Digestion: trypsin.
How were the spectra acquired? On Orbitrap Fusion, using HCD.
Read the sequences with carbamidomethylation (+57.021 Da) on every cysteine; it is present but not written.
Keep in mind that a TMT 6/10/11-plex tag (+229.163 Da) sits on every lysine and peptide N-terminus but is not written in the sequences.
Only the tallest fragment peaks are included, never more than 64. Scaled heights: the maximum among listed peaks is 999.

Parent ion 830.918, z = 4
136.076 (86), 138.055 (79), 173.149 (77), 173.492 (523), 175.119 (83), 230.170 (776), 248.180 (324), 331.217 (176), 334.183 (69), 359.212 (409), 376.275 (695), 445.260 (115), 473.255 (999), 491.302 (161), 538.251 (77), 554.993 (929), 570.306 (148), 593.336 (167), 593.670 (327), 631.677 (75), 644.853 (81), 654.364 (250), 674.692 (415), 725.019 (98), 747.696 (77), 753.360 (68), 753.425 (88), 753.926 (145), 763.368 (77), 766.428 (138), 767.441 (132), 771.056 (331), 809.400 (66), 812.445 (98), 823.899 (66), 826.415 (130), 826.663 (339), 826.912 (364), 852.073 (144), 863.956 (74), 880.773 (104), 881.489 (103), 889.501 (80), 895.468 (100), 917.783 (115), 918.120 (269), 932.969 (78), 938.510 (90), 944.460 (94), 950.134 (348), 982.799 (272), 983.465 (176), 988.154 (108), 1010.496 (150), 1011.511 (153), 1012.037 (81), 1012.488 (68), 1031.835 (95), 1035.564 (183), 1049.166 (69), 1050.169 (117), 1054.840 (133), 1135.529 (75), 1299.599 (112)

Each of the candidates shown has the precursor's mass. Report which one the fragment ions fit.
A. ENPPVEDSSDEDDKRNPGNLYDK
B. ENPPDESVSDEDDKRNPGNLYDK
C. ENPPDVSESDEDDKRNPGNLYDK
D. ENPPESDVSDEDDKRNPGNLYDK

Select A (ENPPVEDSSDEDDKRNPGNLYDK). b and y ions matched to peaks: 25 for A, 20 for B, 20 for C and 20 for D.

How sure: 99%
Assignments: 376.275 = y1, 491.302 = y2, 654.364 = y3, 767.441 = y4, 881.489 = y5, 938.510 = y6, 1035.564 = y7, 554.993 = y10 3+, 889.501 = y11 2+, 593.336 = y11 3+, 631.677 = y12 3+, 674.692 = y13 3+, 771.056 = y16 3+, 809.400 = y17 3+, 917.783 = y20 3+, 950.134 = y21 3+, 988.154 = y22 3+, 359.212 = b1, 473.255 = b2, 570.306 = b3, 766.428 = b5, 895.468 = b6, 1010.496 = b7, 1299.599 = b10, 852.073 = b19 3+, 331.217 = a1, 445.260 = a2, 826.415 = prec-H2O 4+, 826.663 = prec-NH3 4+, 538.251 = int(PPVED), 136.076 = immonium Y, 230.170 = intact tag, 593.670 = y11 3+ iso1, 826.912 = prec-NH3 4+ iso1, 918.120 = y20 3+ iso1